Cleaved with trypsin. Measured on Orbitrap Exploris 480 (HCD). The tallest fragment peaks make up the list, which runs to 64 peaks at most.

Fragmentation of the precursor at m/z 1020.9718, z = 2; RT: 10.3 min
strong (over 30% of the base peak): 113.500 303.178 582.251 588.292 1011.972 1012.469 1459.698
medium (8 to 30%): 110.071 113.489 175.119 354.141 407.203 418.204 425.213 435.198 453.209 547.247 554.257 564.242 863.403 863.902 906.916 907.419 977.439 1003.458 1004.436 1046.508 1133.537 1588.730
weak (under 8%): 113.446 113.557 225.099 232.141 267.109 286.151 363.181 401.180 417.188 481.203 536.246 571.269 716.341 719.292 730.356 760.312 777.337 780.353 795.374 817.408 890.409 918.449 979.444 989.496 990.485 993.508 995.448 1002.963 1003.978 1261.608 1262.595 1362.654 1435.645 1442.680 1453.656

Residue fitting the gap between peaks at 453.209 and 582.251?
Subtraction gives 129.042, which matches the residue mass of glutamate (E) (129.043).

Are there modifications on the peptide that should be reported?
None to report.

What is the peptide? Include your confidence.
EVSHEPTQSGATTQPQMGR - very strong, 99%

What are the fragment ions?
- 175.119: y(1)+ +R
- 232.141: y(2)+ +G
- 363.181: y(3)+ +M
- 588.292: y(5)+ +PQ
- 817.408: y(7)+ +TQ
- 918.449: y(8)+ +T
- 989.496: y(9)+ +A
- 1046.508: y(10)+ +G
- 1133.537: y(11)+ +S
- 1261.608: y(12)+ +Q
- 1362.654: y(13)+ +T
- 1459.698: y(14)+ +P
- 730.356: y(14)++
- 1588.730: y(15)+ +E
- 863.403: y(16)++ +H
- 906.916: y(17)++ +S
- 453.209: b(4)+
- 582.251: b(5)+ +E
- 780.353: b(7)+ +PT
- 995.448: b(9)+ +QS
- 1453.656: b(14)+
- 571.269: y(5)-NH3+
- 1442.680: y(14)-NH3+
- 435.198: b(4)-H2O+
- 564.242: b(5)-H2O+
- 890.409: b(8)-H2O+
- 977.439: b(9)-H2O+
- 1435.645: b(14)-H2O+
- 425.213: a(4)+
- 554.257: a(5)+
- 1011.972: parent-H2O++
- 1012.469: parent-NH3++
- 225.099: int SH
- 267.109: int HE
- 354.141: int SHE
- 110.071: immonium H
- 863.902: y(16)++ isotope
- 907.419: y(17)++ isotope

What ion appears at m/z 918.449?
What appears at m/z 918.449 is y(8)+, namely the last 8 residues (TTQPQMGR), charge 1+.

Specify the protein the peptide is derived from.
Chaperone protein ClpB (clpB, B2UQD4), residues 66 to 84.